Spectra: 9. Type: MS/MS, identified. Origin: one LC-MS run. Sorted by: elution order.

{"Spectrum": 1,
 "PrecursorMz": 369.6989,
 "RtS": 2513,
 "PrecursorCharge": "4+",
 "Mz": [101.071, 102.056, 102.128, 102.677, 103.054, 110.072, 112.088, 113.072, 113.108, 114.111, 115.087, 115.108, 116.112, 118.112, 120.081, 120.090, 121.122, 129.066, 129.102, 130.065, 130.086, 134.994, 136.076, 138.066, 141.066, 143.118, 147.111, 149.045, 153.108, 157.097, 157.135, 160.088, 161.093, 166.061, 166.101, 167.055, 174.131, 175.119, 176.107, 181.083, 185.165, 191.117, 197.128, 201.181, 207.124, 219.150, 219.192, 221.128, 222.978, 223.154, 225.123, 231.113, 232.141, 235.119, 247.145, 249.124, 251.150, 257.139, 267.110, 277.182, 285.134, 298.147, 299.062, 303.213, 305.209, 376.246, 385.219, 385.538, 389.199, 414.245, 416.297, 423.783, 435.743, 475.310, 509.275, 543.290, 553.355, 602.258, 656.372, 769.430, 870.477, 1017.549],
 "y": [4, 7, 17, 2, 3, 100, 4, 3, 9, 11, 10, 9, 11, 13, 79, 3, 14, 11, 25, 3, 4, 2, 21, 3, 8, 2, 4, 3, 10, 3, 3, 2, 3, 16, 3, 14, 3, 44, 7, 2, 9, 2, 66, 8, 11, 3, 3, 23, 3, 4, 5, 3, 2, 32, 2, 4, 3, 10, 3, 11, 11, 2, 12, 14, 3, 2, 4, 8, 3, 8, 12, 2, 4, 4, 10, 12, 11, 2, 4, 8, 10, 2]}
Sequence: (-17.03)-QLPHFTSEHIKR
Confidence in the match: 99%
Calculated monoisotopic mass: 1474.7681 Da
Measured neutral mass: 1474.766 Da
Fragment annotation: Q immonium = 101.07, E immonium = 102.06, H immonium = 110.07, R-NH3 immonium = 112.09, F immonium = 120.08, y1 = 175.12, a2 = 197.13, internal PH-CO = 207.12, internal FT-CO = 221.13, internal HI-CO = 223.15, b2 = 225.12, internal FT-H2O = 231.11, internal PH = 235.12, internal FT = 249.12, internal HI = 251.15, internal HF-CO = 257.14, internal EH = 267.11, y4++ = 277.18, internal HF = 285.13, y2 = 303.21, y6++ = 385.22, y9+++ = 385.54, y3 = 416.30, y7++ = 435.74, y8++ = 509.28, y4 = 553.36, y6 = 769.43, y7 = 870.48, y8 = 1017.55

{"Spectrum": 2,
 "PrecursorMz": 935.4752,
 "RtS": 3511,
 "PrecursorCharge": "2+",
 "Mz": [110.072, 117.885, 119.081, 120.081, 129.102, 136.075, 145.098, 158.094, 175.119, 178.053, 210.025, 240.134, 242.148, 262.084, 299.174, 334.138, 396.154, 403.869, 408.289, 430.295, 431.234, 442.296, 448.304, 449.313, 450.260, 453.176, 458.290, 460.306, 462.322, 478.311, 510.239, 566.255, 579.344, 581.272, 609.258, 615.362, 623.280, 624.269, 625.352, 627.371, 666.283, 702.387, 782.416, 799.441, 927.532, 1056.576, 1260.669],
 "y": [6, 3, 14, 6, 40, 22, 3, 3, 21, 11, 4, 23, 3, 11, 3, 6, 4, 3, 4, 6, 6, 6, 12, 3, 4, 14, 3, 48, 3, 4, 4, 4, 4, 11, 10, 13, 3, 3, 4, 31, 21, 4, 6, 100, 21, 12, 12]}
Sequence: (+42.01)-GIYAYGFEKPSAIQQR
Confidence in the match: 99%
Calculated monoisotopic mass: 1868.9421 Da
Measured neutral mass: 1868.936 Da
Fragment annotation: F immonium = 120.08, Y immonium = 136.08, y1-NH3 = 158.09, y1 = 175.12, internal GFE = 334.14, y3 = 431.23, y5 = 615.36, y6 = 702.39, y7-NH3 = 782.42, y7 = 799.44, y8 = 927.53, y9 = 1056.58, y11 = 1260.67

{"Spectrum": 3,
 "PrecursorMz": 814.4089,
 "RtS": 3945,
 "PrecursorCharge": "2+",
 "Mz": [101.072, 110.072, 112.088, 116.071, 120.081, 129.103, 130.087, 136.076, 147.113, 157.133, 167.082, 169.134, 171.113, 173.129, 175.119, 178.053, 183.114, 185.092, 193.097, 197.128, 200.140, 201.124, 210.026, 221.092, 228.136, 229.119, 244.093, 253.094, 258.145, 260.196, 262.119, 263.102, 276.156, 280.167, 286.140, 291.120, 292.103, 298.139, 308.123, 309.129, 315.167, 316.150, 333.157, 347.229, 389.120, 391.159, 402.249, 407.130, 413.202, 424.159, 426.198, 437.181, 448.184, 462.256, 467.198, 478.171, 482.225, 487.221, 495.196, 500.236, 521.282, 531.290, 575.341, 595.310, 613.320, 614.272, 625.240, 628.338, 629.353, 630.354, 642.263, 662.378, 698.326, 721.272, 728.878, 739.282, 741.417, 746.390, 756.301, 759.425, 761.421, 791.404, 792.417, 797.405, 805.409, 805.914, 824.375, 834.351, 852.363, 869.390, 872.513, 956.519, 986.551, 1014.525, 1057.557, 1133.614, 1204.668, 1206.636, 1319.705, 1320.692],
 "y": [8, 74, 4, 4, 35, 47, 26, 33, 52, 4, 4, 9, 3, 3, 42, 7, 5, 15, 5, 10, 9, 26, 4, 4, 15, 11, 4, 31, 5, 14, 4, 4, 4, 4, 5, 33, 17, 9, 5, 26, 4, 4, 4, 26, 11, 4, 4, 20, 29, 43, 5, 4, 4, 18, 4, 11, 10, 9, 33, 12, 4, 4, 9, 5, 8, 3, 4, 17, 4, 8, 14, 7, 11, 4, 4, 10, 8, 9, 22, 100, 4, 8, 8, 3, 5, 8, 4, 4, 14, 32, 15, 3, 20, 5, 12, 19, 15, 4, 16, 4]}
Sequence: GNHDAFNIPSLDSIK
Confidence in the match: 99%
Calculated monoisotopic mass: 1626.8002 Da
Measured neutral mass: 1626.803 Da
Fragment annotation: H immonium = 110.07, F immonium = 120.08, y1-H2O = 129.10, y1-NH3 = 130.09, y1 = 147.11, internal PS-H2O = 167.08, internal SL-CO = 173.13, internal SL-H2O = 183.11, internal PS = 185.09, internal NI-CO = 200.14, internal SL = 201.12, internal NI = 228.14, internal LD = 229.12, internal HD = 253.09, y2 = 260.20, internal FN = 262.12, b3-H2O = 291.12, b3-NH3 = 292.10, internal SLD-H2O = 298.14, b3 = 309.13, internal SLD = 316.15, internal AFN = 333.16, y3 = 347.23, b4-NH3 = 407.13, internal PSLD = 413.20, b4 = 424.16, b8-H2O++ = 426.20, internal DAFN = 448.18, y4 = 462.26, a5 = 467.20, b5-NH3 = 478.17, b5 = 495.20, internal PSLDS = 500.24, y5 = 575.34, internal PSLDSI = 613.32, a6 = 614.27, b6-NH3 = 625.24, b6 = 642.26, y6 = 662.38, y13++ = 728.88, b7-NH3 = 739.28, y7-H2O = 741.42, b7 = 756.30, y7 = 759.43, p-H2O++ = 805.41, p-H2O++ M+1 = 805.91, b8-NH3 = 852.36, b8 = 869.39, y8 = 872.51, y9 = 986.55, y10 = 1133.61, y11 = 1204.67

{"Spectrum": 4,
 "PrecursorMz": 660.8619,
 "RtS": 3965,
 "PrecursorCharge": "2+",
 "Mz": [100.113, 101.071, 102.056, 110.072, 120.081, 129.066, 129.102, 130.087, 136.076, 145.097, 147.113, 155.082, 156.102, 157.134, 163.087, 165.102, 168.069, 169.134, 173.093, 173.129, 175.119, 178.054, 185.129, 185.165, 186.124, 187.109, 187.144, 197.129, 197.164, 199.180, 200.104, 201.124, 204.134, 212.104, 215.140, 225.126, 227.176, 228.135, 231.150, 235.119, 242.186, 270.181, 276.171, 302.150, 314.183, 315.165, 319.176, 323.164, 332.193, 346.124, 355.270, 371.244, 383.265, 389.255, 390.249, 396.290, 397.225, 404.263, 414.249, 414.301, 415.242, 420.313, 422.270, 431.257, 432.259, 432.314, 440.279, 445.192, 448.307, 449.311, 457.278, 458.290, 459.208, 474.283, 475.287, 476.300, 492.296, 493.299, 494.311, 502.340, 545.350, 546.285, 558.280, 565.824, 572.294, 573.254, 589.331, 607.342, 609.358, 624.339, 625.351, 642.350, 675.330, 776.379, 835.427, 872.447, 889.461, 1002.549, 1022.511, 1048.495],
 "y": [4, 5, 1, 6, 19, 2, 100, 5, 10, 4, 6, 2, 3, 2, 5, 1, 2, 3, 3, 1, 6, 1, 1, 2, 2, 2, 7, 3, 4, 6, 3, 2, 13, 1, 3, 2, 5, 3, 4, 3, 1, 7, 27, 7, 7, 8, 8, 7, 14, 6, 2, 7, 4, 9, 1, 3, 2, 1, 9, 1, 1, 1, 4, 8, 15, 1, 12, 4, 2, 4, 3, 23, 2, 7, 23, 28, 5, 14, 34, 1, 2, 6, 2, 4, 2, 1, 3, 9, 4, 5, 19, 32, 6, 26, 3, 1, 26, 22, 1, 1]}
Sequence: (+43.01)-FKLITEDVQGK
Confidence in the match: 99%
Calculated monoisotopic mass: 1319.7085 Da
Measured neutral mass: 1319.709 Da
Fragment annotation: Q immonium = 101.07, E immonium = 102.06, F immonium = 120.08, y1-H2O = 129.10, y1-NH3 = 130.09, y1 = 147.11, a1 = 163.09, y2-H2O = 186.12, y2-NH3 = 187.11, y2 = 204.13, b2-NH3 = 302.15, y3-H2O = 314.18, y3-NH3 = 315.17, b2 = 319.18, y3 = 332.19, internal TED = 346.12, internal KLI = 355.27, a3 = 404.26, b3-H2O = 414.25, y4 = 431.26, b3 = 432.26, internal TEDV = 445.19, internal ITED = 459.21, b4 = 545.35, y5 = 546.29, y10++ = 565.82, y6 = 675.33, y7 = 776.38, b7-H2O = 872.45, y8 = 889.46, y9 = 1002.55

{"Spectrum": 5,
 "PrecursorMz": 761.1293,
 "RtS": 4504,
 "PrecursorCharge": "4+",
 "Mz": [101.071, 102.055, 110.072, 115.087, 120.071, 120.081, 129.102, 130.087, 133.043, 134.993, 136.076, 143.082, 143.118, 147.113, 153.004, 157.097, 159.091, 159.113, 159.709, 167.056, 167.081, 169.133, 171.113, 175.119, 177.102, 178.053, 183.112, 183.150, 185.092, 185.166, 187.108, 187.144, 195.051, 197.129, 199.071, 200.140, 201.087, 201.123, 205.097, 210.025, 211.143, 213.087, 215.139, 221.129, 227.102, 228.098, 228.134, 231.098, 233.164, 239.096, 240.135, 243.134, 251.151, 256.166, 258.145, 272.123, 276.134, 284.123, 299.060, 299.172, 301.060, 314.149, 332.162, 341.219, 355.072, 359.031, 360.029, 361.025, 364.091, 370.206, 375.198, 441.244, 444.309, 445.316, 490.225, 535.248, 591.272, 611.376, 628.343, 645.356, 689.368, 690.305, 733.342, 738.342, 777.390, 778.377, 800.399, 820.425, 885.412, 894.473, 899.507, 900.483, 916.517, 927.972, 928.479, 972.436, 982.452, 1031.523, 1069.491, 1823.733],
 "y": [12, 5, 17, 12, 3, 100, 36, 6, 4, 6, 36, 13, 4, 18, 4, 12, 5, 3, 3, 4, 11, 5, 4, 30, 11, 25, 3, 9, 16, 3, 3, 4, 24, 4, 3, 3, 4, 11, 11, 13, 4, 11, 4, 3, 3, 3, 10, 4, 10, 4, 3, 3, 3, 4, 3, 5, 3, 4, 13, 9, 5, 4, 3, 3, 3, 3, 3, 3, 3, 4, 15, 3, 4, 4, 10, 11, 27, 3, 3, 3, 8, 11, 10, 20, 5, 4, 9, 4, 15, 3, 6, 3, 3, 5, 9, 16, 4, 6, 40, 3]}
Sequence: ETAENSLKKPVTDC(+57.02)VISVPSFFTDAER isolated at M+1
Confidence in the match: 85%
Calculated monoisotopic mass: 3039.4859 Da
Measured neutral mass: 3040.488 Da (M+1 peak)
Fragment annotation: a1 = 102.06, F immonium = 120.08, C(cam) immonium = 133.04, y1 = 175.12, b2-H2O = 213.09, b2 = 231.10, b3-H2O = 284.12, internal PSF-H2O = 314.15, internal PSF = 332.16, y3 = 375.20, y4 = 490.23, y9++ = 535.25, y5 = 591.27, y6 = 738.34, b14-H2O++ = 778.38, y7 = 885.41, b17-H2O++ = 927.97, b17-H2O++ M+1 = 928.48, y8 = 972.44, y9 = 1069.49

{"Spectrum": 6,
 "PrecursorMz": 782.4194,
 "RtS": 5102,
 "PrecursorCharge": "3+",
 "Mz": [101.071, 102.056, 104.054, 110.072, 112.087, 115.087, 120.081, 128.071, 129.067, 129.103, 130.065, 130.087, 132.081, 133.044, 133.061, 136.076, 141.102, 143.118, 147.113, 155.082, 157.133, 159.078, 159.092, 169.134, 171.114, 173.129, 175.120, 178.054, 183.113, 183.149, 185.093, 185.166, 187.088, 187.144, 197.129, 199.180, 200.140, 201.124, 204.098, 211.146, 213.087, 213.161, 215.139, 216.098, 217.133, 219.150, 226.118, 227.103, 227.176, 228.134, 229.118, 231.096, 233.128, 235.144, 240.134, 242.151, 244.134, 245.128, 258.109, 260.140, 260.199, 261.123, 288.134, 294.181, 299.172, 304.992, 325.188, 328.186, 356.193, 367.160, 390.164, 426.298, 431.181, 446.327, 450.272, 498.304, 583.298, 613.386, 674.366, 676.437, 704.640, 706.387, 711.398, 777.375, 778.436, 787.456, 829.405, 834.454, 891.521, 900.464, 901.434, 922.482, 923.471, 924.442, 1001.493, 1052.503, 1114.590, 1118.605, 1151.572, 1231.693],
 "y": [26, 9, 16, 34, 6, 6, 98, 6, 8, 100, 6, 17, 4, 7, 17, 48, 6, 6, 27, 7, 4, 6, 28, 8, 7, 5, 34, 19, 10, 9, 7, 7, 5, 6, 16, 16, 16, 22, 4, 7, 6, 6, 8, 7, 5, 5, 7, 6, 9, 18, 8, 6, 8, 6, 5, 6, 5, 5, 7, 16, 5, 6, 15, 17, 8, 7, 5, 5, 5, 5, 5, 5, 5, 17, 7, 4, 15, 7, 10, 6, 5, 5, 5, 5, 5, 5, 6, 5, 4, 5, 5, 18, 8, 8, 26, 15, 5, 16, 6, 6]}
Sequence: (+43.01)-ALAFHPIEPVLITASEDHTLK
Confidence in the match: 99%
Calculated monoisotopic mass: 2344.2427 Da
Measured neutral mass: 2344.236 Da
Fragment annotation: E immonium = 102.06, H immonium = 110.07, F immonium = 120.08, y1-H2O = 129.10, y1-NH3 = 130.09, y1 = 147.11, a2 = 200.14, b2 = 228.13, y2 = 260.20, b3 = 299.17, y4 = 498.30, b5 = 583.30, y7 = 829.41, b8 = 922.48, y9 = 1001.49, y10 = 1114.59, b10 = 1118.61, b11 = 1231.69

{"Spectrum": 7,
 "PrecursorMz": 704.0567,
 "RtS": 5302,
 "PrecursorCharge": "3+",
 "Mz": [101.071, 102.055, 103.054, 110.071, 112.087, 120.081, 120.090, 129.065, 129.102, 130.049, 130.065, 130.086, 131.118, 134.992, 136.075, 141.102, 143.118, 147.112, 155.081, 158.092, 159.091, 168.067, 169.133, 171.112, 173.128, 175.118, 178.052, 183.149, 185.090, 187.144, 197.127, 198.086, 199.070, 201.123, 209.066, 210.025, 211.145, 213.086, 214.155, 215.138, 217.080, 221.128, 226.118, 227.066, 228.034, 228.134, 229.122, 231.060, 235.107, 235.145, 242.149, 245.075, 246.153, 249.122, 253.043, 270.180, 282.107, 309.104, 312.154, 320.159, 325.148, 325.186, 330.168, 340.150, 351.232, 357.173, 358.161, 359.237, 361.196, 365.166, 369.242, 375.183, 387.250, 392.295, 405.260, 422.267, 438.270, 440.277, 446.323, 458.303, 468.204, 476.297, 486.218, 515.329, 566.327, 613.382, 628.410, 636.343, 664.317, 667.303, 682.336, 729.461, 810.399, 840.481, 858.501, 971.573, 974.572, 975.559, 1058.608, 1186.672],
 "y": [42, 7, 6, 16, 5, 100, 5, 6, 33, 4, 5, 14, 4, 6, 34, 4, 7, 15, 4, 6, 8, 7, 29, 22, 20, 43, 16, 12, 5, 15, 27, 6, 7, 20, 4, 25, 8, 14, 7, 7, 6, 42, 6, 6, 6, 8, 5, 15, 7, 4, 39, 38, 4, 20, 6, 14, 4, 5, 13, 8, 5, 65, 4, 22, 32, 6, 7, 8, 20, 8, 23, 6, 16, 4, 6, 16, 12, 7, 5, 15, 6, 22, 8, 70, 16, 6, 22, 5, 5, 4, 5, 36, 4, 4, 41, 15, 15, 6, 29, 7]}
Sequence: EDLQPVQIQSLETLGVLAR isolated at M+1
Confidence in the match: 90%
Calculated monoisotopic mass: 2108.1477 Da
Measured neutral mass: 2109.148 Da (M+1 peak)
Fragment annotation: Q immonium = 101.07, a1 = 102.06, R-NH3 immonium = 112.09, y1-NH3 = 158.09, y1 = 175.12, a2 = 217.08, b2-H2O = 227.07, b2 = 245.08, y2 = 246.15, internal LGV = 270.18, internal QPV = 325.19, a3 = 330.17, b3-H2O = 340.15, internal DLQ = 357.17, b3 = 358.16, y3 = 359.24, internal LQPV = 438.27, y4 = 458.30, b4-H2O = 468.20, b4 = 486.22, y5 = 515.33, internal PVQIQ = 566.33, y6 = 628.41, b6-H2O = 664.32, b6 = 682.34, y7 = 729.46, b7 = 810.40, y8-H2O = 840.48, y8 = 858.50, y9 = 971.57, y10 = 1058.61, y11 = 1186.67

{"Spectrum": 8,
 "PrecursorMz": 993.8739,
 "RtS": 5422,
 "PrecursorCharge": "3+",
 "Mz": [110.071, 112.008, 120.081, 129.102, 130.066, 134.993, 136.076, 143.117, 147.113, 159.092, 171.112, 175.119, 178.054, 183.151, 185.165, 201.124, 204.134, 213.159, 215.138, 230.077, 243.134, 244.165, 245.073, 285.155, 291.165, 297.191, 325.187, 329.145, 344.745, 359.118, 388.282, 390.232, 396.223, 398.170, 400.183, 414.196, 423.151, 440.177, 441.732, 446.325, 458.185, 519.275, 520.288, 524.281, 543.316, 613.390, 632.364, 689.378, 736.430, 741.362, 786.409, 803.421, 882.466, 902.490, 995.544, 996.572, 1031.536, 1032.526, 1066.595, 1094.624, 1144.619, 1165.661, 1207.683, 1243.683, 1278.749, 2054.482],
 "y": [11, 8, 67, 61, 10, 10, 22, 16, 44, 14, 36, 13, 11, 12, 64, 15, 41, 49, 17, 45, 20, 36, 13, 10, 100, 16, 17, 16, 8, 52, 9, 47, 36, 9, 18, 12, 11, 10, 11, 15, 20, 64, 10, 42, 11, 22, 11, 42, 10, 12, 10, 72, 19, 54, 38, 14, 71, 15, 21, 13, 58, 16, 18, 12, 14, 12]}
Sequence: LVPGGLAQSTGLLAVNDEVLEVNGIEVSGK isolated at M+1
Confidence in the match: 90%
Calculated monoisotopic mass: 2977.5972 Da
Measured neutral mass: 2978.600 Da (M+1 peak)
Fragment annotation: y1-H2O = 129.10, internal GL-CO = 143.12, y1 = 147.11, internal GL = 171.11, a2 = 185.17, y2 = 204.13, b2 = 213.16, internal LE-CO = 215.14, internal ND = 230.08, internal LE = 243.13, internal AVN = 285.16, y3 = 291.17, internal PGGL = 325.19, internal VND = 329.15, internal NDE = 359.12, y4 = 390.23, internal PGGLA = 396.22, internal AVND = 400.18, internal NGIE = 414.20, internal VNDE = 458.19, y5 = 519.28, internal PGGLAQ = 524.28, y6 = 632.36, y7 = 689.38, b8 = 736.43, y8-NH3 = 786.41, y8 = 803.42, y9 = 902.49, y10 = 1031.54, b12 = 1094.62, y11 = 1144.62, b13 = 1207.68, y12 = 1243.68, b14 = 1278.75

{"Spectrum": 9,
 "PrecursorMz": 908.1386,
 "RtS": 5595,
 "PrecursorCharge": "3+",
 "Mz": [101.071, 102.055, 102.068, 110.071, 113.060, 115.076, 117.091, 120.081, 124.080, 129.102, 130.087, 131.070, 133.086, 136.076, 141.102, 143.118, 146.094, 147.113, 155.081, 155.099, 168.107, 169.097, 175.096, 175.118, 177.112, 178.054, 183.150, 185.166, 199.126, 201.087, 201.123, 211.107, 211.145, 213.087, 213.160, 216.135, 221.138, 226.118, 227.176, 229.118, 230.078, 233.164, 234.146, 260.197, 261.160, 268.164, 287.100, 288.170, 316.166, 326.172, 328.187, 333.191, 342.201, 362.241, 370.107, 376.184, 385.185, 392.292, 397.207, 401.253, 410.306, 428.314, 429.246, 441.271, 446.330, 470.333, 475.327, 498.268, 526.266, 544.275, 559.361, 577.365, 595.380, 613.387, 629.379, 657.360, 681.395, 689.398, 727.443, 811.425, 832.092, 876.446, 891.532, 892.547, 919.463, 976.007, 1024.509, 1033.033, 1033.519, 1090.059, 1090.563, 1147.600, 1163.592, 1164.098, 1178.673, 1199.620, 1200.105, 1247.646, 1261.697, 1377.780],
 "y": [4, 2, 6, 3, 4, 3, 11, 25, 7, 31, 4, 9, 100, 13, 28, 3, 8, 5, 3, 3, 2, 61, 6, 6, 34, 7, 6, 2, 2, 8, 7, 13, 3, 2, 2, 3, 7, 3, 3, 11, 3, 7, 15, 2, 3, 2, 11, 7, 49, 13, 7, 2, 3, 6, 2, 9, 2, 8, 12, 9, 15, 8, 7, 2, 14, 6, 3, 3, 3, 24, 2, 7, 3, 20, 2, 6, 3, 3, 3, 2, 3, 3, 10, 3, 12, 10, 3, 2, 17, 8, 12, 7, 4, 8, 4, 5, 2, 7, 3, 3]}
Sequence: (+42.01)-SVPAFIDISEEDQAAELRAYLKSK
Confidence in the match: 99%
Calculated monoisotopic mass: 2721.3861 Da
Measured neutral mass: 2721.394 Da
Fragment annotation: Q immonium = 101.07, a1 = 102.06, F immonium = 120.08, y1-H2O = 129.10, y1-NH3 = 130.09, Y immonium = 136.08, y1 = 147.11, a2 = 201.12, b2-H2O = 211.11, y2-H2O = 216.14, b2 = 229.12, y2 = 234.15, internal VPA = 268.16, internal PAF = 316.17, b3 = 326.17, internal IDI = 342.20, y3 = 362.24, internal FID = 376.18, b4 = 397.21, internal PAFI = 429.25, y4 = 475.33, b5-H2O = 526.27, b5 = 544.28, b6 = 657.36, y12++ = 689.40, y14++ = 811.43, y22+++ = 832.09, y16++ = 919.46, y17++ = 976.01, y18-H2O++ = 1024.51, y18++ = 1033.52, y19++ = 1090.06, y19++ M+1 = 1090.56, y20++ = 1163.59, y20++ M+1 = 1164.10, y10 = 1178.67, y22++ = 1247.65, y12 = 1377.78

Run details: Organism: Homo sapiens. The sample: material: colon tissue; method: LC-MS/MS, Q Exactive HF. Cleaved with trypsin. The experiment used HCD for fragmentation.